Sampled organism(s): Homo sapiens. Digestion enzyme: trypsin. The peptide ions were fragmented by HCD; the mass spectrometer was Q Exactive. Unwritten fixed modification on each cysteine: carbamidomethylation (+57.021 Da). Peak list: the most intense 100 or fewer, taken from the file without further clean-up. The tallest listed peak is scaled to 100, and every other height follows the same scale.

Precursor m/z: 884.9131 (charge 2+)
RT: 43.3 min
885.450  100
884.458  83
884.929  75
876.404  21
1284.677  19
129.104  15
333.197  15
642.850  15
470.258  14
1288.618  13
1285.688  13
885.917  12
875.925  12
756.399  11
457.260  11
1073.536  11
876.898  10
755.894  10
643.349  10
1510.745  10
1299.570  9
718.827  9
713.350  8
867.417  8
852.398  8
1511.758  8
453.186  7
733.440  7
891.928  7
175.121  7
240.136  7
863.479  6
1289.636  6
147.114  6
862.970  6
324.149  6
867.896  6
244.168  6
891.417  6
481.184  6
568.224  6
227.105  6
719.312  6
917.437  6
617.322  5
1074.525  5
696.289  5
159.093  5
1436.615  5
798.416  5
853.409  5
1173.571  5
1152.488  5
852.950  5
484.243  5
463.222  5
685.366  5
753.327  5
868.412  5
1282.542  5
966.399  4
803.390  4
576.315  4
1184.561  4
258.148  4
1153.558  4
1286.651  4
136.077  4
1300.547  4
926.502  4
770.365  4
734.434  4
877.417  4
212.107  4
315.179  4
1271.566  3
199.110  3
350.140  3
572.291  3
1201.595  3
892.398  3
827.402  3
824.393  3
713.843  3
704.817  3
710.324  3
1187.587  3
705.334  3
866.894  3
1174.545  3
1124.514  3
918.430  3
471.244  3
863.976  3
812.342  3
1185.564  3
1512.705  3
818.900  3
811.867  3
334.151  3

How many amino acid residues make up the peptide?
Its length is 14 residues.

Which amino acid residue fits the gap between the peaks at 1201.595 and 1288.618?
Taking the difference yields 87.023, in agreement with serine (S), residue mass 87.032.

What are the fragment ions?
* 147.114 = y1 +K
* 333.197 = y2 +W
* 470.258 = y3 +H
* 617.322 = y4 +F
* 803.390 = y5 +W
* 917.437 = y6 +N
* 1073.536 = y8 +GV
* 1201.595 = y9 +Q
* 1288.618 = y10 +S
* 713.350 = y11(2+) +H
* 770.365 = y12(2+) +N
* 827.402 = y13(2+) +N
* 481.184 = b4
* 966.399 = b9
* 1152.488 = b10 +W
* 1299.570 = b11 +F
* 1436.615 = b12 +H
* 811.867 = b13(2+) +W
* 129.104 = y1-18
* 1184.561 = y9-17
* 704.817 = y11-17(2+)
* 568.224 = b10-17(2+)
* 1282.542 = b11-17
* 453.186 = a4
* 1271.566 = a11
* 876.404 = parent-17(2+)
* 159.093 = imm(W)
* 876.898 = parent-17(2+) 13C
* 1185.564 = y9-17 13C

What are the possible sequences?
DNNHSQGVNWFHWK
Probability: 99%

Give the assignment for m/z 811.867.
m/z 811.867 is b13(2+): the first 13 residues (DNNHSQGVNWFHW), charge 2+.

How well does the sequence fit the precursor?
Error +14.2 ppm vs. calculated m/z 884.9006.

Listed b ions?
b4, b9, b10, b11, b12 and b13.